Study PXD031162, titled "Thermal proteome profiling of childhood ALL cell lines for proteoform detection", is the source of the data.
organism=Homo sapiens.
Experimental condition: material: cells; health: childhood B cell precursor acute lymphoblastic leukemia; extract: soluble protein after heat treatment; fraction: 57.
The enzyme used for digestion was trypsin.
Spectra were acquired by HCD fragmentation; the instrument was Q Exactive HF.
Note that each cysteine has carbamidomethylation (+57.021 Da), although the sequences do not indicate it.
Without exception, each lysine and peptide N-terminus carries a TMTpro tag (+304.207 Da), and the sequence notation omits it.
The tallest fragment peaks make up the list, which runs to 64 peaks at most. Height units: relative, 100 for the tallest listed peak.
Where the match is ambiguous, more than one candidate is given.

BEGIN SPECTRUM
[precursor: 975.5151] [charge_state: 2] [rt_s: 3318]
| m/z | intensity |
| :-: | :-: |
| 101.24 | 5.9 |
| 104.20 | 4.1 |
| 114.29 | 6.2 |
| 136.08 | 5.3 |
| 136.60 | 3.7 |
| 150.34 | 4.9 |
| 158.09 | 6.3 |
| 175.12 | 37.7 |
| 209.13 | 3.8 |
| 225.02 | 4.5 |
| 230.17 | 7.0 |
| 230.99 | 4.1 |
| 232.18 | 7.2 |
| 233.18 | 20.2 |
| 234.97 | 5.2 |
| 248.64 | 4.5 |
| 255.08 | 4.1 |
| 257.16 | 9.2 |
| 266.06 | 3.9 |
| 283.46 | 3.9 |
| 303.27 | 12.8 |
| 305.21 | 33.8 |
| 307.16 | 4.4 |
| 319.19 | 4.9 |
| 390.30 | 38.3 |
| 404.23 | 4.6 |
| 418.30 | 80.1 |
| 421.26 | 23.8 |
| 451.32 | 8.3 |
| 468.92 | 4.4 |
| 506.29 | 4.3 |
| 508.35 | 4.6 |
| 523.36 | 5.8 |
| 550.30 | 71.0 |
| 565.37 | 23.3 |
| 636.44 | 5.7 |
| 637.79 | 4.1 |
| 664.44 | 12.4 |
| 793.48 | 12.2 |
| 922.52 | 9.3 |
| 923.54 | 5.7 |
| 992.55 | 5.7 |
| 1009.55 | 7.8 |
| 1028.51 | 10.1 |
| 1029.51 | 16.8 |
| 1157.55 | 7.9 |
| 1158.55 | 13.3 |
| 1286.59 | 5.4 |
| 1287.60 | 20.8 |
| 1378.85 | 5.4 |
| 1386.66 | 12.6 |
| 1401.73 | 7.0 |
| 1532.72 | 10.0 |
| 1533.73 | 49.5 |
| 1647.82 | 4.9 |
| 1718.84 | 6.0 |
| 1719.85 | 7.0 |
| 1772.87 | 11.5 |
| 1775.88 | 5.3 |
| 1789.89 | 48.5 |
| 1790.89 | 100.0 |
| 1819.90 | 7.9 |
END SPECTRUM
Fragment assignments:
175.12  y1
421.26  y3
550.30  y4
1028.51  y8
1157.55  y9
1286.59  y10
1532.72  y12
418.30  b1
565.37  b2
664.44  b3
793.48  b4
922.52  b5
1009.55  b6
158.09  y1-NH3
257.16  y2-NH3
404.23  y3-NH3
390.30  a1
636.44  a3
136.08  imm Y
305.21  tag ion
Top hit: IFVEESIYDEFVR (99%)
Modified residues: only the fixed ones | Chemical formula: C85[13C]7H137N17[15N]2O27 | Bonds covered: 9 of 12 | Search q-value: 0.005 | From protein: Aldehyde dehydrogenase 1A1 (ALDH1A1, P00352) | Position in protein: 309-321 | Organism: Homo sapiens | Measured neutral mass: 1949.016 Da